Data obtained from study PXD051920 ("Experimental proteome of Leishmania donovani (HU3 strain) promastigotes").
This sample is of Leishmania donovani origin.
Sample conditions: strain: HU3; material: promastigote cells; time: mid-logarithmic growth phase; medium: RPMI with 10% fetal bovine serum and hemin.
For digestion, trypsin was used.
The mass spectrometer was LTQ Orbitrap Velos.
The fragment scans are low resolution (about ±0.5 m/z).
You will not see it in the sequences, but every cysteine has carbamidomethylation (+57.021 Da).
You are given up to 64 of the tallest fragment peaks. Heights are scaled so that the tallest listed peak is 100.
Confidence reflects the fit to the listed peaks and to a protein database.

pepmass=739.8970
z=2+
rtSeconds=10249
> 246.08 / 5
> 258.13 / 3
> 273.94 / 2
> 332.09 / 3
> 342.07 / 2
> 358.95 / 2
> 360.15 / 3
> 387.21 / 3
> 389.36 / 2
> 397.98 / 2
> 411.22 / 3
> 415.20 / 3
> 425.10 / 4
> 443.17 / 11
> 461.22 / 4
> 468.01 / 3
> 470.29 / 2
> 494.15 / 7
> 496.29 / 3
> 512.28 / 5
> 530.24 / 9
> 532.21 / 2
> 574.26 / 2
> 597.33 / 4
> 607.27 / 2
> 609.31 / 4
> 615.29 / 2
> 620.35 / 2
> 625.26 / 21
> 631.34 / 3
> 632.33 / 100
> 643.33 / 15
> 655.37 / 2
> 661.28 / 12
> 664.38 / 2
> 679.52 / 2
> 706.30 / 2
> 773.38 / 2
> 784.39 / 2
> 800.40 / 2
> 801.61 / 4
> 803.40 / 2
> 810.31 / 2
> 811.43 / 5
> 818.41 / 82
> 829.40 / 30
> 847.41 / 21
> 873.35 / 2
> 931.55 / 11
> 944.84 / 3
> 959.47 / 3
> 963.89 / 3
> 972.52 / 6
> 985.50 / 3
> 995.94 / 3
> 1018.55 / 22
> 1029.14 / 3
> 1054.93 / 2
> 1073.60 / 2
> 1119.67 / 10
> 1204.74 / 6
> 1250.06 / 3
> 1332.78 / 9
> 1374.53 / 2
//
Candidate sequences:
- EVMTSLWPFLQK	99%
Chemical formula: C70H107N15O18S
Theoretical neutral mass: 1477.7639 Da
Precursor error: +10.5 ppm
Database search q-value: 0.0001
Precursor neutral mass: 1477.779 Da
Order not fixed by the main ion series: E1-M3, P8-L10, Q11-K12
Ions assigned:
- y5, 632.33
- y6, 818.41
- b7-H2O, 829.40
- y8, 1018.55
- b7, 847.41
- b6-H2O, 643.33
- b6, 661.28
- y7, 931.55
- b4-H2O, 443.17
- y9, 1119.67
- b5-H2O, 530.24
- b11 or y11-NH3, 1332.78
- b10, 1204.74
- b4, 461.22
- b3, 360.15
- a3, 332.09
- y2-NH3, 258.13
- b3-H2O, 342.07
- y5-NH3, 615.29
- b9-H2O, 1073.60